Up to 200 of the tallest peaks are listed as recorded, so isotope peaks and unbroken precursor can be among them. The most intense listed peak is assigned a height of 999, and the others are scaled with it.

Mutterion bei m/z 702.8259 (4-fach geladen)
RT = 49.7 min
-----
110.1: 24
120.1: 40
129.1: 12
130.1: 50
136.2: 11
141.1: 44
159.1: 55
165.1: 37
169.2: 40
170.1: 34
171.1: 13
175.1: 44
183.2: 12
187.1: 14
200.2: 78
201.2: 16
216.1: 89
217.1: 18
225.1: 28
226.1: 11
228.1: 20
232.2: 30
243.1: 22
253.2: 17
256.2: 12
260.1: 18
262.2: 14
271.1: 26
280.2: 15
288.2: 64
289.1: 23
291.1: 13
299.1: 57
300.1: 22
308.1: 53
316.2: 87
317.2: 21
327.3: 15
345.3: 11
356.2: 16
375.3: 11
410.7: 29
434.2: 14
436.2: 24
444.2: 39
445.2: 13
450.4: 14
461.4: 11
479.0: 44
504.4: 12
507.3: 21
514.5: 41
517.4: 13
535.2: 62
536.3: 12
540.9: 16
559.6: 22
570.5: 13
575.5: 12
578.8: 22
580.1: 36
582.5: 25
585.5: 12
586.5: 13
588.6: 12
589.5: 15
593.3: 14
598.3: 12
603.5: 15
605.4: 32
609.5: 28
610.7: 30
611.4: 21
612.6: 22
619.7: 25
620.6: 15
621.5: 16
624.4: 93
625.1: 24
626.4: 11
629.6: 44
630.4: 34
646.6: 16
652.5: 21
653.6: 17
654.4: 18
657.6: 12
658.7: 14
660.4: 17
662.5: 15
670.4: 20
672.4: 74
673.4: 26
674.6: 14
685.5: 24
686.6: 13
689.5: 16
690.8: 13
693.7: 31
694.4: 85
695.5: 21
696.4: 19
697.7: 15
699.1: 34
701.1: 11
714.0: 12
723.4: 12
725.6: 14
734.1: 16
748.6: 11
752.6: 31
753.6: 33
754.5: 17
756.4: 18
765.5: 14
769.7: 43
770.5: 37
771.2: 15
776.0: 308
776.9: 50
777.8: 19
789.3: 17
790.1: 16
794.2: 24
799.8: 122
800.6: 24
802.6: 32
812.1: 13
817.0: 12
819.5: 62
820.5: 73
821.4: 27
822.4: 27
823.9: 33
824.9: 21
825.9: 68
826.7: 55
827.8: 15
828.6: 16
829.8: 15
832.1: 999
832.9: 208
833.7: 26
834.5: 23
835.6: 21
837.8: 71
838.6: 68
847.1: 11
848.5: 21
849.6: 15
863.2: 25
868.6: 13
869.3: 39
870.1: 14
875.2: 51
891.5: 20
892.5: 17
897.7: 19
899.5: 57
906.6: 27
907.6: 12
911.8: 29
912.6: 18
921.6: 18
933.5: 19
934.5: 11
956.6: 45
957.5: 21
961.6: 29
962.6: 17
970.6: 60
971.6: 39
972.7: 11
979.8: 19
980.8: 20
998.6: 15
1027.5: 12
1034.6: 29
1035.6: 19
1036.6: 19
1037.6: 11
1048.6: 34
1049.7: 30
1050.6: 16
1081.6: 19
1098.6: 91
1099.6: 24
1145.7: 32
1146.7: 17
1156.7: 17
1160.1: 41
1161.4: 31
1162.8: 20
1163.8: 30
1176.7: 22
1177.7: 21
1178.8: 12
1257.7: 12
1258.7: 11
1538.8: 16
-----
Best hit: WEPAPERGPDAPTFTEAHFHTGSDR - 0.99
Modifications: none; Chemical formula: C124H174N36O40; Theoretical neutral mass: 2807.2688 Da; Share of listed intensity explained: 29%; Protein: Uncharacterized protein (TGME49_225020, S8G5Q1); Species: Toxoplasma gondii; Neutral mass: 2807.274 Da
Fragment annotation:
y1 175.1
y6 672.4
y7 819.5
y8 956.6
y21³⁺ 776.0
y22³⁺ 799.8
y23³⁺ 832.1
b2 316.2
b12²⁺ 652.5
b16²⁺ 891.5
b7-H2O 848.5
a2 288.2
H immonium 110.1
F immonium 120.1
y6 iso1 673.4
b7-H2O iso1 849.6
y8 iso1 957.5

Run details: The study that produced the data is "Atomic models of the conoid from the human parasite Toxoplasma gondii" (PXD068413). Sampled organism(s): Toxoplasma gondii. Enzyme used for proteolysis: trypsin. MS used: Orbitrap Eclipse. Fragment m/z values are accurate only to about 0.5.